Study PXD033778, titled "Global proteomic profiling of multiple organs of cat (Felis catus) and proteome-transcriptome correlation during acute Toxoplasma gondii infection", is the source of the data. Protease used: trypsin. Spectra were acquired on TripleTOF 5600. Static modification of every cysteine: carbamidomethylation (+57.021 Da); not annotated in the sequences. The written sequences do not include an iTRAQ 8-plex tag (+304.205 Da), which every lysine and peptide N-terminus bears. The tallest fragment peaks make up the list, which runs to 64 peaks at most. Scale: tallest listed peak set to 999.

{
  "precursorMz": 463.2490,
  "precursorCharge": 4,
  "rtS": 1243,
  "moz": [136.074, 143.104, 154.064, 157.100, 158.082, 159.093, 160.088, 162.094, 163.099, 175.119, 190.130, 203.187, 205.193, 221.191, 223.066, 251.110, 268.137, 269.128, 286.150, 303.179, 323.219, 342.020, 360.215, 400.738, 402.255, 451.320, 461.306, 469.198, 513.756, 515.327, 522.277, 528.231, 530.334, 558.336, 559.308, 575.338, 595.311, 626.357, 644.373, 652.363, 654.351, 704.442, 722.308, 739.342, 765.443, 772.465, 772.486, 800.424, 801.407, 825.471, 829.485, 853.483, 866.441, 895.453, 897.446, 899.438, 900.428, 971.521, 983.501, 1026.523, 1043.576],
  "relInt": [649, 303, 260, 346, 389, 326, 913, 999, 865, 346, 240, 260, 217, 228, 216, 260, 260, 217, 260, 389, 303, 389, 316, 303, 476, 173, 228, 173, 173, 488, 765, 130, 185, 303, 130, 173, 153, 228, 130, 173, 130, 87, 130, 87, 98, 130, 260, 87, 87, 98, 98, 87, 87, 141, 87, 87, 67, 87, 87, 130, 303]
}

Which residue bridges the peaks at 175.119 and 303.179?
The step is 128.060; glutamine (Q) has residue mass 128.059 and matches it.

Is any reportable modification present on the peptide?
No, none to report.

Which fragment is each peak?
175.12: y1
303.18: y2
515.33: y4
644.37: y5
461.31: b1
400.74: b4²⁺
522.28: b6²⁺
286.15: y2-NH3
626.36: y5-H2O
558.34: b2-NH3
1026.52: b6-NH3
136.07: Imm-Y

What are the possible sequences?
RNPQQDYELVQR
Certainty: 99%

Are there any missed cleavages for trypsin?
1, after R1.

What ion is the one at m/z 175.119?
The ion y1 accounts for m/z 175.119: the last residue (R), charge 1+.